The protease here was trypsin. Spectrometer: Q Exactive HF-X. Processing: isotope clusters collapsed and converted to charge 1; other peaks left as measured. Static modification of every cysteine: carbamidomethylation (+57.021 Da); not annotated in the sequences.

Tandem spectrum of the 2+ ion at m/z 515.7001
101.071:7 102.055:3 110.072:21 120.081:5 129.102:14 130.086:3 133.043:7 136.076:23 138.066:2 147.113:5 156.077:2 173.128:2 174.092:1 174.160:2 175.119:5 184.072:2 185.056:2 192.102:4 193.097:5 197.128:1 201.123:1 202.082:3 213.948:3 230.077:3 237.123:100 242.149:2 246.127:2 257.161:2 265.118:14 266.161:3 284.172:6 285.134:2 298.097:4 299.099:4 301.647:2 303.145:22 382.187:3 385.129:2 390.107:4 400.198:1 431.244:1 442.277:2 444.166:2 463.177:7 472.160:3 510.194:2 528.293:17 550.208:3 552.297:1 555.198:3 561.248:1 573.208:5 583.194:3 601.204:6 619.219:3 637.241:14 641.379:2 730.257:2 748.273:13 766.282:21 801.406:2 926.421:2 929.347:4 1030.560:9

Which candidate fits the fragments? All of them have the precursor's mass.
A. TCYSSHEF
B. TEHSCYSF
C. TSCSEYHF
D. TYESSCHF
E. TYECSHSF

D fits best.

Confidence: firm, 99%
Labelled peaks: 303.15 -> y2, 463.18 -> y3, 550.21 -> y4, 637.24 -> y5, 766.28 -> y6, 929.35 -> y7, 265.12 -> b2, 285.13 -> y2-18, 748.27 -> y6-18, 237.12 -> a2, 298.10 -> CH internal, 385.13 -> SCH internal, 472.16 -> SSCH internal, 102.06 -> imm. E, 110.07 -> imm. H, 120.08 -> imm. F, 133.04 -> imm. C(cam), 136.08 -> imm. Y